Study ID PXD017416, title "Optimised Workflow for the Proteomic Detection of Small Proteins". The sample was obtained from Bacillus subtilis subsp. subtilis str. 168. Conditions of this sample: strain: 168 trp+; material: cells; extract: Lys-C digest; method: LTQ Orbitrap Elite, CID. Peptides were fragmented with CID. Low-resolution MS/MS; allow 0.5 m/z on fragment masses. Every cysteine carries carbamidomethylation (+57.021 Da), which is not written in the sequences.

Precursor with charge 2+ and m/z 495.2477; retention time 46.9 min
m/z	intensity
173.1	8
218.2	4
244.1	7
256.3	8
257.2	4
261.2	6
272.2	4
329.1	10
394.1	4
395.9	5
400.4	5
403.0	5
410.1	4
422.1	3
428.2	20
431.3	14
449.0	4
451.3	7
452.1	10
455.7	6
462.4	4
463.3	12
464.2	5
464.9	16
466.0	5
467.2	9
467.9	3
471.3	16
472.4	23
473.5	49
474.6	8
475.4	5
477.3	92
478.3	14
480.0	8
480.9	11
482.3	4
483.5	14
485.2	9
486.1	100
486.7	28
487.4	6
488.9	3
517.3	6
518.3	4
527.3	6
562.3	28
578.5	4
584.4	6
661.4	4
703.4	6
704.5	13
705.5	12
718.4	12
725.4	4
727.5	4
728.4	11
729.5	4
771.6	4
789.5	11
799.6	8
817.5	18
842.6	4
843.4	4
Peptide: (carb)-EVGVVDSGGK
Confidence: high
Mods: carbamylation on the N-terminus | Intensity explained: 31% | Species: Bacillus subtilis | Order taken from the database: D6-S7
Peak assignments: {"b1": 173.1, "y3": 261.2, "b2": 272.2, "b3": 329.1, "b4": 428.2, "y5": 463.3, "y5 13C": 464.2, "precursor-H2O²⁺": 486.1, "b5": 527.3, "y6": 562.3, "y7": 661.4, "y8": 718.4, "y9": 817.5, "b9": 843.4}